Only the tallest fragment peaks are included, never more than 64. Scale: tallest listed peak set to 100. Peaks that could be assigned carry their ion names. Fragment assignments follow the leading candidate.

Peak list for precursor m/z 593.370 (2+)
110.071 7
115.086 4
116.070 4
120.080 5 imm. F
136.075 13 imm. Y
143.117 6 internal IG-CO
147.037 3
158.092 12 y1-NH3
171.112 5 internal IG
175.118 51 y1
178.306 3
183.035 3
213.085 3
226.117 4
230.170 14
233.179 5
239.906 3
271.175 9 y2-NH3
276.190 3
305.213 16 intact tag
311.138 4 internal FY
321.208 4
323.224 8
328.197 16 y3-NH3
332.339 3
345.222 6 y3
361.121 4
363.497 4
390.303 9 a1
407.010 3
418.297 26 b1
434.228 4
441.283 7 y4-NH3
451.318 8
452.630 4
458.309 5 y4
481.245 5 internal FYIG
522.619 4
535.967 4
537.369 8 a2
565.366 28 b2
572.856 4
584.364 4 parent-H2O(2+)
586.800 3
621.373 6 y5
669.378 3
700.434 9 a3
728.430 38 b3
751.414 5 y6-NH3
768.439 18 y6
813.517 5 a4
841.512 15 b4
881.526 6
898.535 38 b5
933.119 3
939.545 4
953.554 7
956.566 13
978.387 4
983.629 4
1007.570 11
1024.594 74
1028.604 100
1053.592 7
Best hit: [TMTpro]-IFYIGLR
Probability correct: 50%
Other possibilities: [TMTpro]-LFYLGIR, 50%
The sequence fits with Ile and with Leu.
Measured neutral mass: 1184.725 Da

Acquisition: Material from Mus musculus was analysed. Sample details: strain: C57BL/6J; genotype: wild type; mixed in run: ages 6, 15, 24 and 30 months. Digestion: trypsin. The instrument used was Orbitrap Fusion Lumos.